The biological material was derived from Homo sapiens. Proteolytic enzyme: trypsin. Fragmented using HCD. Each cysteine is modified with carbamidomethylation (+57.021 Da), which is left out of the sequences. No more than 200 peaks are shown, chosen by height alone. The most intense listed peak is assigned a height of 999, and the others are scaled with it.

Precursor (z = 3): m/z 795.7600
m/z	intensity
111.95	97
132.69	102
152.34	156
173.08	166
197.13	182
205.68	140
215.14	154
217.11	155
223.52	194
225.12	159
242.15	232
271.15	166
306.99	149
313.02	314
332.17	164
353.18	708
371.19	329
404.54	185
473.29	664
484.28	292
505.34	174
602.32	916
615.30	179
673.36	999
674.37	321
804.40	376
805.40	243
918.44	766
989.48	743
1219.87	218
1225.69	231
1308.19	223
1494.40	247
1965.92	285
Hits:
* ELQLILQALGTSQANMAEGQLR isolated at M+1 (confidence 90%)
PTMs: none
Chemical formula: C101H174N30O34S
Calculated mass: 2383.2529 Da
Cleavages seen: 8 of 21
Protein: Glutamyl-tRNA(Gln) amidotransferase subunit B, mitochondrial (GATB, O75879)
Location: 238-259
Order not fixed by the main ion series: E1-Q3, I5-Q13, G19-R22
Interpreted peaks: a2 at 215.14, b2-18 at 225.12, int LQ at 242.15, b3-18 at 353.18, b3 at 371.19, y4 at 473.29, b4 at 484.28, y5 at 602.32, y6 at 673.36, y6 isotope at 674.37, y7 at 804.40, y8 at 918.44, y9 at 989.48